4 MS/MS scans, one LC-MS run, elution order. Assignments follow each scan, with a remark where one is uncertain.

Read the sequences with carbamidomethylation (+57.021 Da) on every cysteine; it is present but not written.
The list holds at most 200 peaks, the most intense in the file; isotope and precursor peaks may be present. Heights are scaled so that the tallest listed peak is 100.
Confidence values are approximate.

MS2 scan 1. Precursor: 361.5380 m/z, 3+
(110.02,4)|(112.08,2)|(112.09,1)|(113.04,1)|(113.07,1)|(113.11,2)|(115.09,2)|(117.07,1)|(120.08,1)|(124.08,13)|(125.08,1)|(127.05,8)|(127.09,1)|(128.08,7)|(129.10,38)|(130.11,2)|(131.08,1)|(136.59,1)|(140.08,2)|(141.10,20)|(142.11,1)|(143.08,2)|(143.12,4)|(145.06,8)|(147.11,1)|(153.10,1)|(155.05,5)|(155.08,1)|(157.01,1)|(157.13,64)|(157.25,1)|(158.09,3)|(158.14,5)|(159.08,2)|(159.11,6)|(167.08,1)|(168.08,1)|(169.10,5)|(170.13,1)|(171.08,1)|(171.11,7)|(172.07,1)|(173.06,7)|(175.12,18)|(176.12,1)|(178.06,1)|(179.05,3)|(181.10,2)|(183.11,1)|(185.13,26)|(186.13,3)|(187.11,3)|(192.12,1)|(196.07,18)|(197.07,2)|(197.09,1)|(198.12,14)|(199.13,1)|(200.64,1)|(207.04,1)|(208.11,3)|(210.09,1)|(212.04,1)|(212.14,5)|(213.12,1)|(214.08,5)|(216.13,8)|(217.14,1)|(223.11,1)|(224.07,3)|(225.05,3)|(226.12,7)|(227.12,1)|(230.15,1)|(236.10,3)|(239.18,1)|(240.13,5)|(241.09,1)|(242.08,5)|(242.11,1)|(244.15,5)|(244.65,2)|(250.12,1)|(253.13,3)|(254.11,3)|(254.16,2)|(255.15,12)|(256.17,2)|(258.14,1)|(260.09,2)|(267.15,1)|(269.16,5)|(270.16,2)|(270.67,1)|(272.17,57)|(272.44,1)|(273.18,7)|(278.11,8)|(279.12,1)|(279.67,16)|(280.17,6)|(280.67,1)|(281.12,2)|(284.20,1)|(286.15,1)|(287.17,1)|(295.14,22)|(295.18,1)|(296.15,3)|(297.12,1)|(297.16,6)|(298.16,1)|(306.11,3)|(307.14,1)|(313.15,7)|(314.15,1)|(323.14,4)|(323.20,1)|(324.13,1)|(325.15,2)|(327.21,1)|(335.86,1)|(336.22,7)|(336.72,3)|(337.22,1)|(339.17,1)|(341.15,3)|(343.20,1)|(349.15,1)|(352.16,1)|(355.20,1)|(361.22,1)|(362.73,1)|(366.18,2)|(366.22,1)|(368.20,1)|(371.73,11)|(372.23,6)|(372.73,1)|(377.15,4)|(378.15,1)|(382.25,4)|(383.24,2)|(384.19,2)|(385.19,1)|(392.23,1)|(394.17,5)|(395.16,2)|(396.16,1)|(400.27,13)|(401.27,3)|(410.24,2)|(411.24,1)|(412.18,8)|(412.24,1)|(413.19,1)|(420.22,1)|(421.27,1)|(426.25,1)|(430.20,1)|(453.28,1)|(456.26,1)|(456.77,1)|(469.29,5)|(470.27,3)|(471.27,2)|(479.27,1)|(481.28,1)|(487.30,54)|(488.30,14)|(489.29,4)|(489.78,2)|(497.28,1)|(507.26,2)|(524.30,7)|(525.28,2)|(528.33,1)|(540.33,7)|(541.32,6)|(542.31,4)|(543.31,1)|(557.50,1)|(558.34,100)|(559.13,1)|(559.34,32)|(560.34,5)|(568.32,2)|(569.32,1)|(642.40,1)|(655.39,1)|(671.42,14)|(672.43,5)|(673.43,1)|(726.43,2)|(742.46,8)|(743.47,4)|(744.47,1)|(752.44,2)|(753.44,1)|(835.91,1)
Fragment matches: y1 175.12; y2 272.17; y2++ 136.59; y3 400.27; y3++ 200.64; y4 487.30; y4++ 244.15; y5 558.34; y5++ 279.67; y6 671.42; y6++ 336.22; y7 742.46; y7++ 371.73; y8++ 421.27; b2 173.06; b3 242.08; b4 341.15; b5 412.18; y1-NH3 158.09; y2-H2O 254.16; y2-NH3 255.15; y3-NH3 383.24; y3-NH3++ 192.12; y4-H2O 469.29; y4-NH3 470.27; y5-H2O 540.33; y5-NH3 541.32; y5-H2O++ 270.67; y6-H2O++ 327.21; b2-H2O 155.05; b3-H2O 224.07; b4-H2O 323.14; b5-H2O 394.17; b6-H2O 507.26; a2 145.06; a3 214.08; a4 313.15; a5 384.19; int. GS(-h2o) 127.05; int. AS-CO 131.08; int. S(-h2o)V-CO 141.10; int. VA-CO 143.12; int. AI-CO 157.13; int. AS 159.08; int. S(-h2o)V 169.10; int. VA 171.11; int. AI 185.13; int. SK-H2O 198.12; int. GS(-h2o)V-H2O 208.11; int. SK 216.13; int. GS(-h2o)V 226.12; int. S(-h2o)VA 240.13; int. AIA 256.17; int. ASK-H2O 269.16; int. VAI 284.20; int. ASK 287.17; int. GS(-h2o)VA 297.16; int. AIAS 343.20; Imm-R-NH3 112.09; int. S(-h2o)V-CO M+1 142.11; int. AI-CO M+1 158.14; y1 M+1 176.12; int. AI M+1 186.13; int. SK-H2O M+1 199.13; int. SK M+1 217.14; int. GS(-h2o)V M+1 227.12; y4++ M+1 244.65; y2 M+1 273.18; y5++ M+1 280.17; y5++ M+2 280.67; int. GS(-h2o)VA M+1 298.16; a4 M+1 314.15; y7++ M+1 372.23; y7++ M+2 372.73; a5 M+1 385.19; y3 M+1 401.27; b5 M+1 413.19; y4 M+1 488.30; y5 M+1 559.34; y5 M+2 560.34; y6 M+1 672.43; y6 M+2 673.43; y7 M+1 743.47; y7 M+2 744.47
Best candidate: DGS(-h2o)VAIASKPR
Assignment confidence: 60%
Also possible: D(-h2o)GSVAIASKPR (25%)
The fragments leave the site open.
Taxon: Homo sapiens

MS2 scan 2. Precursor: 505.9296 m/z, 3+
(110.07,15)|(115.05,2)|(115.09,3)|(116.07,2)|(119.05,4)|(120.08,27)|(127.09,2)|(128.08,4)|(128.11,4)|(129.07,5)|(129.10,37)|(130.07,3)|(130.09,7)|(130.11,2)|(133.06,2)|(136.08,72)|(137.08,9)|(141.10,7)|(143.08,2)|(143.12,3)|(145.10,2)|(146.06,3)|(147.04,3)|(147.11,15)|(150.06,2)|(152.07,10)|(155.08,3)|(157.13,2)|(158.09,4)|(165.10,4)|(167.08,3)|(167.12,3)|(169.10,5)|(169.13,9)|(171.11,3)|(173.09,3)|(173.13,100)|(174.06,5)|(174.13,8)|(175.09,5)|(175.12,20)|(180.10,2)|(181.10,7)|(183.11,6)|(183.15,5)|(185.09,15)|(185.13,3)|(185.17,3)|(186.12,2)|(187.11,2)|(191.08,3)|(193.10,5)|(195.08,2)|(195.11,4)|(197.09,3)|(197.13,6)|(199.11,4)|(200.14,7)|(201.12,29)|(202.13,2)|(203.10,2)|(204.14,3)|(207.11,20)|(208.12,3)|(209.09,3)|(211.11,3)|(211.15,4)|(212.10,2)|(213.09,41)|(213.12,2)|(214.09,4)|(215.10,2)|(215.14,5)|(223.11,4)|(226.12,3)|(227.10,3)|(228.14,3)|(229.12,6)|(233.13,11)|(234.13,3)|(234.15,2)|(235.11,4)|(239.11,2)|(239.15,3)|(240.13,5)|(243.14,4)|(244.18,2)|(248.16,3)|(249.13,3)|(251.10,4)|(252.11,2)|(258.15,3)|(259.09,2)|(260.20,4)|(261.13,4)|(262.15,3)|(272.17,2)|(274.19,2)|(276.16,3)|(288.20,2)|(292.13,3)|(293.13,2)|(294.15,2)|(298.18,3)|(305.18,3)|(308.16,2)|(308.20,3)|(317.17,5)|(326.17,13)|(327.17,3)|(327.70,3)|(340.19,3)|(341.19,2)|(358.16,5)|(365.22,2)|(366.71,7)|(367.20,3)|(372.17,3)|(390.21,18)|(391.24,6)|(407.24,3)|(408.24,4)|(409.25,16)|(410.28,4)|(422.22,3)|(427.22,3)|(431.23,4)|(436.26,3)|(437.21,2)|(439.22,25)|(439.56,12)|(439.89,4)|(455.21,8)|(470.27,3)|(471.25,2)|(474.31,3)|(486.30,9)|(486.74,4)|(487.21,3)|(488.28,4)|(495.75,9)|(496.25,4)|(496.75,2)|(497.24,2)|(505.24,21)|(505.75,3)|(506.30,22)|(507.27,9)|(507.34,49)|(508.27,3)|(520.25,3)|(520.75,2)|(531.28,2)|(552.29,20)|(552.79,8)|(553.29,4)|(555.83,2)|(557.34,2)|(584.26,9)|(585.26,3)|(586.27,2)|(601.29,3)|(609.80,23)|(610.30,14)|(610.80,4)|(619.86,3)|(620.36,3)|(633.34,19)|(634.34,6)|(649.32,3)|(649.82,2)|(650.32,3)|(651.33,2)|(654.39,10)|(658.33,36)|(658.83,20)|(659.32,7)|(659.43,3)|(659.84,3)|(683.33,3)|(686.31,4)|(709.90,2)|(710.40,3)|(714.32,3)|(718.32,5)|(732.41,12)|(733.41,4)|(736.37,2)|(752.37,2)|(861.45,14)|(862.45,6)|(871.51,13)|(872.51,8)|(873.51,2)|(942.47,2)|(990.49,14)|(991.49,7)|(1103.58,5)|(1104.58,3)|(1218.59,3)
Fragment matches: y1 175.12; y2 262.15; y3 390.21; y5 633.34; y5++ 317.17; y6 732.41; y6++ 366.71; y7 861.45; y7++ 431.23; y8 990.49; y8++ 495.75; y9 1103.58; y9++ 552.29; y10 1218.59; y10++ 609.80; y11++ 658.33; y11+++ 439.22; b2 201.12; b3 298.18; y1-NH3 158.09; y5-H2O++ 308.16; y7-H2O++ 422.22; y8-H2O++ 486.74; y10-NH3++ 601.29; y11-H2O++ 649.32; b2-H2O 183.11; a2 173.13; int. LPD 326.17; int. DIE 358.16; int. PDIE 455.21; int. IEEV 471.25; int. PDIEE 584.26; int. PDIEEV 683.33; a2 M+1 174.13; b2 M+1 202.13; int. LPD M+1 327.17; y6++ M+1 367.20; y11+++ M+1 439.56; y11+++ M+2 439.89; y8++ M+1 496.25; y8++ M+2 496.75; y9++ M+1 552.79; y9++ M+2 553.29; int. PDIEE M+1 585.26; y10++ M+1 610.30; y10++ M+2 610.80; y5 M+1 634.34; y11-H2O++ M+1 649.82; y11++ M+1 658.83; y6 M+1 733.41; y7 M+1 862.45; y8 M+1 991.49; y9 M+1 1104.58
Best candidate: SLPDIEEVKDQSR
Assignment confidence: 99%
Mods: none | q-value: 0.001 | Taxon: Homo sapiens | Peptide ends: one end was not made by the enzyme | Order not fixed by the main ion series: S1-L2, K9-D10

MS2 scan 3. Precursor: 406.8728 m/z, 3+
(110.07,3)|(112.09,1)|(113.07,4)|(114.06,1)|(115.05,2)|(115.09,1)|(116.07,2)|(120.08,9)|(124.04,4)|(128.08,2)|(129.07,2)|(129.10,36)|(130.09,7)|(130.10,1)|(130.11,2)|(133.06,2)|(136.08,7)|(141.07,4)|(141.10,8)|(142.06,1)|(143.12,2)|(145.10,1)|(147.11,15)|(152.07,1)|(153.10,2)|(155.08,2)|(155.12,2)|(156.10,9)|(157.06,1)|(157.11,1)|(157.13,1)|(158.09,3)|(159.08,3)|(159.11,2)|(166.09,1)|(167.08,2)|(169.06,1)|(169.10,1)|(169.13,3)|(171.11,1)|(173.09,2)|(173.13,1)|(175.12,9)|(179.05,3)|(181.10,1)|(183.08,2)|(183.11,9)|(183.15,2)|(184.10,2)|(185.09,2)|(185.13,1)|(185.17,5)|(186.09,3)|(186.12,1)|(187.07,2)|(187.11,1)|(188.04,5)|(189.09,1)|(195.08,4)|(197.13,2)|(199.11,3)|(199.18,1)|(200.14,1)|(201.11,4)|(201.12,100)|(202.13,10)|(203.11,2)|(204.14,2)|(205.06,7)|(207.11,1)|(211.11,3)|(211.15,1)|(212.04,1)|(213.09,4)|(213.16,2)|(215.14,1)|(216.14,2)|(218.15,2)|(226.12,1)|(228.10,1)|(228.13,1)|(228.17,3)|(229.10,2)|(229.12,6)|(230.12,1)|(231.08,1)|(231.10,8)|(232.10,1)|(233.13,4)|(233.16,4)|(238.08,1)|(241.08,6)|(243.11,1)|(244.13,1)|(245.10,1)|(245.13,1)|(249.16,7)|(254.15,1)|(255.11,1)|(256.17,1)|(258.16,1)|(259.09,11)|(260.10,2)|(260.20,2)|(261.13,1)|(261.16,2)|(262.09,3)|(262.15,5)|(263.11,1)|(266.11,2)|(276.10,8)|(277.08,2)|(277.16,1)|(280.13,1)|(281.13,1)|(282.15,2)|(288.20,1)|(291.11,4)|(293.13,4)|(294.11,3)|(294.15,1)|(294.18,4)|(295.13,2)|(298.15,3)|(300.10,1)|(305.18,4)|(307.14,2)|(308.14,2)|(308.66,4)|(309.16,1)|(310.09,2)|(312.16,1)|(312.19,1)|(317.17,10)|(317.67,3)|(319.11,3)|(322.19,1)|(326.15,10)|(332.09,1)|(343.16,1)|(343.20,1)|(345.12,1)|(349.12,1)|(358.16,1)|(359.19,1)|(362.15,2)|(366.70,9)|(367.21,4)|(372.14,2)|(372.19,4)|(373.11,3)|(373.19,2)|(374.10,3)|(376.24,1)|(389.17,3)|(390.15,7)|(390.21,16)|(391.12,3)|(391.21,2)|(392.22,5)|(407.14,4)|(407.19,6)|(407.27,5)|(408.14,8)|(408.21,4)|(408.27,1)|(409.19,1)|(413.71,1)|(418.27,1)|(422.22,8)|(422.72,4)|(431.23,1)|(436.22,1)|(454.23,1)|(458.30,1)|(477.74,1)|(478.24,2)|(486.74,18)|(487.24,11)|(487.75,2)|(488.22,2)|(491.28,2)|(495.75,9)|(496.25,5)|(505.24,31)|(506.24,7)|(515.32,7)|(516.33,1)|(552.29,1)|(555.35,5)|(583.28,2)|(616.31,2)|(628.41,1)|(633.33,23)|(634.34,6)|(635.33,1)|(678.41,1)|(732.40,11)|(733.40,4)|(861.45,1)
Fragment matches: y1 175.12; y2 262.15; y3 390.21; y4 505.24; y5 633.33; y5++ 317.17; y6 732.40; y6++ 366.70; y7 861.45; y7++ 431.23; y8++ 495.75; y9++ 552.29; b2 229.12; b3 358.16; y1-H2O 157.11; y1-NH3 158.09; y2-NH3 245.13; y4-NH3 488.22; y5-NH3 616.31; y5-NH3++ 308.66; y7-H2O++ 422.22; y8-H2O++ 486.74; b2-H2O 211.11; a2 201.12; int. KD-CO 216.14; int. VK 228.17; int. EE-CO 231.10; int. EE-H2O 241.08; int. KD 244.13; int. EE 259.09; Imm-R-NH3 112.09; a2 M+1 202.13; b2 M+1 230.12; int. EE-CO M+1 232.10; int. EE M+1 260.10; y5-NH3++ M+1 309.16; y5++ M+1 317.67; y6++ M+1 367.21; y3 M+1 391.21; y7-H2O++ M+1 422.72; y8-H2O++ M+1 487.24; y8-H2O++ M+2 487.75; y8++ M+1 496.25; y4 M+1 506.24; y5 M+1 634.34; y5 M+2 635.33; y6 M+1 733.40
Best candidate: DIEEVKDQSR
Assignment confidence: 99%
Mods: none | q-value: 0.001 | Taxon: Homo sapiens | Peptide ends: one end was not made by the enzyme | Order not fixed by the main ion series: none

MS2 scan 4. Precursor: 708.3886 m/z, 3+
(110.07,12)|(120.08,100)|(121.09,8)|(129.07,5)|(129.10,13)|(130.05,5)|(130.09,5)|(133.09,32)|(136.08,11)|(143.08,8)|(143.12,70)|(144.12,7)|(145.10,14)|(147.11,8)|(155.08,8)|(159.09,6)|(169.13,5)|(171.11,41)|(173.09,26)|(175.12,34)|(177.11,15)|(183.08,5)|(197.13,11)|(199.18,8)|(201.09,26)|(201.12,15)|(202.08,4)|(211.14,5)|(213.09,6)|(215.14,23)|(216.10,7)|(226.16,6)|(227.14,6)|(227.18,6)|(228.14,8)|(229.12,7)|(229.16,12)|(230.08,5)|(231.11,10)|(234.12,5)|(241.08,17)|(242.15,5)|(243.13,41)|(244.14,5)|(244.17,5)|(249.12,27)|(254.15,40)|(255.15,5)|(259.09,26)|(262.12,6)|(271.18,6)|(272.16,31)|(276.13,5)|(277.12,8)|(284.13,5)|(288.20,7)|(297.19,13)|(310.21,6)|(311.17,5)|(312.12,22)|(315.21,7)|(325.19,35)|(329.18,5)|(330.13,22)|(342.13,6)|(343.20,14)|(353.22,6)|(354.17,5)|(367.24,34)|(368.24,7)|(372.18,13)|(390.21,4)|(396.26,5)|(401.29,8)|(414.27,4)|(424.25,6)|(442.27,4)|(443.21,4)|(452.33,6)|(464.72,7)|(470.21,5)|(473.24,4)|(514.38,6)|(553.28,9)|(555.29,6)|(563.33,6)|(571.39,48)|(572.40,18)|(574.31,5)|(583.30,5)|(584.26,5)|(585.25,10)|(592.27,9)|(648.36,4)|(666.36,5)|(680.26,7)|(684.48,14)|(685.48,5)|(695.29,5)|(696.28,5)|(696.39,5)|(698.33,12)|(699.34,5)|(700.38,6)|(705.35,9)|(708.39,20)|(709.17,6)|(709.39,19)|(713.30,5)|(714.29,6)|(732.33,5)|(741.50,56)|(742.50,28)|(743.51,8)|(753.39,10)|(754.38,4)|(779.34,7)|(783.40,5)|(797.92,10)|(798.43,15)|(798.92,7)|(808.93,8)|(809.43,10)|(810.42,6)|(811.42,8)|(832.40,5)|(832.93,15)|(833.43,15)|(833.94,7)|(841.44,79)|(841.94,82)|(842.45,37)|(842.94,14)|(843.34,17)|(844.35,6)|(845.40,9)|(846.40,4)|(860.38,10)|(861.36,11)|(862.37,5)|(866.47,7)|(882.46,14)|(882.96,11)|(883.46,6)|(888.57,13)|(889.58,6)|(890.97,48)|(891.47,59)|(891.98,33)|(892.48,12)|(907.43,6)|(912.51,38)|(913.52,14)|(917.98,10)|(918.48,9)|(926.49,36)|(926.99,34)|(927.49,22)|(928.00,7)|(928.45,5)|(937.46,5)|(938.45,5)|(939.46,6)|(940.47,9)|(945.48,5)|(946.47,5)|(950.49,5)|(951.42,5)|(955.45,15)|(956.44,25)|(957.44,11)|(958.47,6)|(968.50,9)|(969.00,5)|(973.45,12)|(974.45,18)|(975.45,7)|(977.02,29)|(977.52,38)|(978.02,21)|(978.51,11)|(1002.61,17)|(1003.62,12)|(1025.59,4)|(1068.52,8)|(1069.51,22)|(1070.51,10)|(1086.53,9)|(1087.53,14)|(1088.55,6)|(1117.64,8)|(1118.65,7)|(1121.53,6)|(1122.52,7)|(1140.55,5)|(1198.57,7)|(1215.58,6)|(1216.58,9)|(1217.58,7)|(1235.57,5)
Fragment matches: no ion series assigned
Best candidate: unknown

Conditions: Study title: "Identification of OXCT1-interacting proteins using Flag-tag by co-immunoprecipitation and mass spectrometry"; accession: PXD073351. Material from Homo sapiens was analysed. The study asks how the ketone body enzyme OXCT1, which enters the nucleus after glucose deprivation, acts in liver cancer cells and affects immunotherapy response. Flag-tagged OXCT1 or empty vector was expressed in Huh7 cells with or without glucose deprivation, and interacting proteins were identified by Flag immunoprecipitation and mass spectrometry. Conditions of this sample: strain: Huh7; material: cells; extract: Flag immunoprecipitate, in-gel trypsin digest. enzyme=trypsin. For these measurements the instrument was Q Exactive HF-X and fragmentation was done by HCD.